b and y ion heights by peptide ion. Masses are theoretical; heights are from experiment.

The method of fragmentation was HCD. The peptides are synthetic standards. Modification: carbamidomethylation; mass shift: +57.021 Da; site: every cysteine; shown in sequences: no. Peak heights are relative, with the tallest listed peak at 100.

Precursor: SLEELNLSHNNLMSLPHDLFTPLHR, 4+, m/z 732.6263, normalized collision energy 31
175.119:20% "y1+"
201.123:97% "b2+"
261.661:4% "y4++"
312.178:5% "y2+"
312.185:5% "y5++"
330.166:21% "b3+"
385.719:1% "y6++"
425.262:2% "y3+"
442.261:1% "y7++"
459.209:13% "b4+"
522.315:34% "y4+"
568.304:20% "y9++"
572.293:3% "b5+"
616.830:100% "y10++"
623.362:21% "y5+"
626.302:4% "b11++"
673.372:7% "y11++"
681.351:11% "y17+++"
686.336:2% "b6+"
710.362:15% "y18+++"
716.888:14% "y12++"
748.057:8% "y19+++"
770.431:30% "y6+"
782.409:21% "y13++"
786.071:21% "y20+++"
791.880:1% "b14++"
799.420:1% "b7+"
823.766:23% "y21+++"
838.951:5% "y14++"
866.780:22% "y22+++"
883.515:25% "y7+"
895.972:5% "y15++"
909.794:49% "y23+++"
952.994:9% "y16++"
965.478:1% "b17++"
998.542:30% "y8+"
1021.523:12% "y17++"
1023.511:2% "b9+"
1065.039:15% "y18++"
1079.533:1% "b19++"
1121.581:4% "y19++"
1135.601:10% "y9+"
1178.603:2% "y20++"
1232.653:31% "y10+"
1235.145:1% "y21++"
1251.596:2% "b11+"
1345.738:1% "y11+"
1432.770:3% "y12+"
1495.721:5% "b13+"
1563.810:2% "y13+"

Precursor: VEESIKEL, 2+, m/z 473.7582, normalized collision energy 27
132.102:12% "y1+"
229.118:100% "b2+"
251.665:1% "y4++"
261.145:3% "y2+"
295.181:1% "y5++"
358.161:9% "b3+"
359.703:1% "y6++"
389.239:48% "y3+"
408.211:2% "b7++"
424.224:1% "y7++"
445.193:4% "b4+"
502.324:12% "y4+"
558.277:2% "b5+"
589.356:30% "y5+"
686.372:1% "b6+"
718.398:87% "y6+"
815.415:7% "b7+"
847.441:44% "y7+"

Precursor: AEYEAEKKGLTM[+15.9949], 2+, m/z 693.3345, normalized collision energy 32
166.053:34% "y1+"
201.087:82% "b2+"
267.101:43% "y2+"
364.150:48% "b3+"
380.185:3% "y3+"
411.723:1% "y7++"
437.206:4% "y4+"
447.242:17% "y8++"
493.193:25% "b4+"
511.763:23% "y9++"
560.288:2% "b10++"
564.230:9% "b5+"
565.301:29% "y5+"
593.295:100% "y10++"
610.812:6% "b11++"
657.816:21% "y11++"
822.439:34% "y7+"
893.476:71% "y8+"
949.463:8% "b8+"
1006.484:6% "b9+"
1022.519:33% "y9+"
1119.568:14% "b10+"
1185.582:25% "y10+"
1220.616:5% "b11+"

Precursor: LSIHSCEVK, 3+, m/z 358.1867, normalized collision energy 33
147.113:78% "y1+"
201.123:13% "b2+"
246.181:62% "y2+"
375.224:7% "y3+"
380.176:100% "y6++"
436.718:5% "y7++"
480.234:7% "y8++"
535.254:29% "y4+"
622.286:93% "y5+"
759.345:60% "y6+"

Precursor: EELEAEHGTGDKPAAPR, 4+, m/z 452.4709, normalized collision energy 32
175.119:5% "y1+"
256.153:89% "y5++"
259.092:6% "b2+"
272.172:7% "y2+"
320.200:10% "y6++"
343.209:12% "y3+"
369.528:17% "y11+++"
406.225:2% "y8++"
412.542:5% "y12+++"
414.246:40% "y4+"
436.221:31% "y13+++"
456.749:3% "y9++"
479.236:16% "y14+++"
485.259:24% "y10++"
511.299:100% "y5+"
516.930:9% "y15+++"
553.789:22% "y11++"
618.310:5% "y12++"
639.394:5% "y6+"
653.829:16% "y13++"
718.350:10% "y14++"
754.421:1% "y7+"
811.442:1% "y8+"
912.490:1% "y9+"
969.511:5% "y10+"

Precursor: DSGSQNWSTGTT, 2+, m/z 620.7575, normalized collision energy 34
120.066:100% "y1+"
203.066:39% "b2+"
221.113:31% "y2+"
260.088:6% "b3+"
278.135:4% "y3+"
347.120:11% "b4+"
379.182:4% "y4+"
466.214:8% "y5+"
475.178:6% "b5+"
589.221:7% "b6+"
775.301:11% "b7+"

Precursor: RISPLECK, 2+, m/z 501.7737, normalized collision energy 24
147.113:13% "y1+"
227.642:1% "b4++"
270.192:1% "b2+"
284.184:1% "b5++"
307.143:68% "y2+"
348.706:5% "b6++"
357.224:9% "b3+"
436.186:6% "y3+"
567.361:20% "b5+"
646.323:8% "y5+"
696.404:100% "b6+"
733.355:3% "y6+"
846.439:3% "y7+"
856.435:24% "b7+"

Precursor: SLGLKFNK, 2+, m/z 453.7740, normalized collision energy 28
147.113:7% "y1+"
201.123:26% "b2+"
258.145:12% "b3+"
261.156:6% "y2+"
268.663:1% "y4++"
325.205:1% "y5++"
353.716:24% "y6++"
371.229:2% "b4+"
408.224:13% "y3+"
410.258:18% "y7++"
499.324:1% "b5+"
536.319:13% "y4+"
646.392:3% "b6+"
649.403:7% "y5+"
706.425:100% "y6+"
760.435:5% "b7+"
819.509:1% "y7+"

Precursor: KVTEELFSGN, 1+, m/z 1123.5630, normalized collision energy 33
133.061:14% "y1+"
190.082:17% "y2+"
228.171:23% "b2+"
277.114:35% "y3+"
329.218:38% "b3+"
424.183:43% "y4+"
458.261:39% "b4+"
587.304:63% "b5+"
700.388:100% "b6+"
847.456:36% "b7+"